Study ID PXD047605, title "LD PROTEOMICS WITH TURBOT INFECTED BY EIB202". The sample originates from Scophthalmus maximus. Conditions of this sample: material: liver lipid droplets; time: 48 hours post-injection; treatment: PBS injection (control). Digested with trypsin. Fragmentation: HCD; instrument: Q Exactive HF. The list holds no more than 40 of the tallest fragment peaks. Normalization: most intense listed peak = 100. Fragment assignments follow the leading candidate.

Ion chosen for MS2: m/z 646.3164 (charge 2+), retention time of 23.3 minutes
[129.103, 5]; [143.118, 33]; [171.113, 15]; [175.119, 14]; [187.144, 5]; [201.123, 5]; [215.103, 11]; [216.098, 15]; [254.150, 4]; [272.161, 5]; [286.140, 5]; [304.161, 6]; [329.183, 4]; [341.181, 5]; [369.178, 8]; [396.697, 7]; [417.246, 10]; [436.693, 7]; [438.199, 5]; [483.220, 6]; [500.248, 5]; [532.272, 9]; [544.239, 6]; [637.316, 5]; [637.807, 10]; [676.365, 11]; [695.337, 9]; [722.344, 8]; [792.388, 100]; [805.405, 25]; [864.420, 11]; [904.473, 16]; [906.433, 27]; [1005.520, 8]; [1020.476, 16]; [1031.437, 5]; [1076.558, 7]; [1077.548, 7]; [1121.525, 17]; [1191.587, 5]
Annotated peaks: 175.119 = y1 +R | 304.161 = y2 +E | 417.246 = y3 +L | 532.272 = y4 +D | 695.337 = y5 +Y | 792.388 = y6 +P | 396.697 = y6++ | 906.433 = y7 +N | 1020.476 = y8 +N | 1121.525 = y9 +T | 171.113 = b2 +GI | 272.161 = b3 +T | 500.248 = b5 +NN | 254.150 = b3-H2O | 369.178 = b4-NH3 | 483.220 = b5-NH3 | 143.118 = a2 | 637.316 = parent-H2O++ | 637.807 = parent-NH3++ | 216.098 = int TN | 329.183 = int ITN
Top candidate: GITNNPYDLER
Reliability: high, 99%
Modifications: none
Molecular formula: C55H86N16O20
Theoretical neutral mass: 1290.6204 Da
Error: -1.7 ppm
Explained intensity: 68%
Bonds covered: 9 of 10
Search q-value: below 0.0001
Precursor neutral mass: 1290.618 Da
Probably co-isolated: VDATVESEIATR [z=2] - 215.103 = b2 | 286.140 = b3 | 676.365 = y6 | 805.405 = y7 | 904.473 = y8 | 1005.520 = y9 | 1076.558 = y10 | 1191.587 = y11